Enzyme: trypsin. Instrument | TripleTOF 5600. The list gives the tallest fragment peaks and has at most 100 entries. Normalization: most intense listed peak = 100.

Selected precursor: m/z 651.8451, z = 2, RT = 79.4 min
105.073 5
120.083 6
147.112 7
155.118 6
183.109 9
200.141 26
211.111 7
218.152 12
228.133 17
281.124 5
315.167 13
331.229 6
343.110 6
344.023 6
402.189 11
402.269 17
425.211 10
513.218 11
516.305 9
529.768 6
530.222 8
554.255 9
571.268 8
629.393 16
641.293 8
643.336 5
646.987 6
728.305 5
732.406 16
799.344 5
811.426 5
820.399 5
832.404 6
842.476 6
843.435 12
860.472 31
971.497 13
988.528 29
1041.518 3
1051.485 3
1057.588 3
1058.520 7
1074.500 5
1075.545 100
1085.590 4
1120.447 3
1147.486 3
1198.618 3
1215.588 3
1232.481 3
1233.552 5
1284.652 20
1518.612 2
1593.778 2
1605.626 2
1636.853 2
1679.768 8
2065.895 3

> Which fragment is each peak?
y1 +K (147.112), y2 +A (218.152), y3 +L (331.229), y4 +A (402.269), y5 +N (516.305), y6 +L (629.393), y7 +C (732.406), y8 +Q (860.472), y9 +Q (988.528), y10 +S (1075.545), b2 +NL (228.133), b3 +S (315.167), y8-17 (843.435), y9-17 (971.497), y10-17 (1058.520), y10-17^2 (529.768), b2-17 (211.111), b4-18 (425.211), b5-17 (554.255), a2 (200.141), p-17^2 (643.336)

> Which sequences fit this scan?
#1 NLSQQCLNALAK, probability 0.99

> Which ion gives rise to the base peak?
Ion: y10. m/z: 1075.545. Corresponds to the last 10 residues (SQQCLNALAK), charge 1+.